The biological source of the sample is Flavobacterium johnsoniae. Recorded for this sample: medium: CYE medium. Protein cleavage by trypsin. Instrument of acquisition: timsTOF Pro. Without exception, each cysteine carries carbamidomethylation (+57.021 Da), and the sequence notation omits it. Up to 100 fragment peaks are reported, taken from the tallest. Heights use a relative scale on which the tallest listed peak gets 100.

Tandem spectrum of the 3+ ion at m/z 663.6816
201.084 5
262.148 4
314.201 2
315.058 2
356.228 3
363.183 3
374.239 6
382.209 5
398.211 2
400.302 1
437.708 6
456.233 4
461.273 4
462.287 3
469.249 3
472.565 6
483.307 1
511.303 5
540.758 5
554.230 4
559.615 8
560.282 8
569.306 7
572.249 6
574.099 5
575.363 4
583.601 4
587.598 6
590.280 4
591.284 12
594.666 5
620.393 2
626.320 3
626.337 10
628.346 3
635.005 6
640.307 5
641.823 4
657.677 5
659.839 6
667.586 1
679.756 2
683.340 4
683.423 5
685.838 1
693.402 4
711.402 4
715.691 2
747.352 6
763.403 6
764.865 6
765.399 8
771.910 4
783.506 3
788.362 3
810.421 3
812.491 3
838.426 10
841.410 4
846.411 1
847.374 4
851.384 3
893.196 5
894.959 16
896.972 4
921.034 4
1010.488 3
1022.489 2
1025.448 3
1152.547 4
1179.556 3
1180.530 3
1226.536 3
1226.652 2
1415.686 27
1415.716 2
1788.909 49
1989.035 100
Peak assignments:
y2	262.15
y4	456.23
y5	569.31
y6	626.34
y7	763.40
y7++	382.21
y11	1179.56
y11++	590.28
y13	1415.69
y15++	838.43
y16	1788.91
y16++	894.96
b3	314.20
b4	461.27
b11	1226.65
b6-H2O	693.40
p-H2O+++	657.68
p	1989.04
internal LFLH	511.30
Putative IDs:
  SILFLHVTGEEHGLHGSR	99%
Modified residues: none | Stretches of unproven order: S1-I2, H6-V7, T8-E11, H15-G16, S17-R18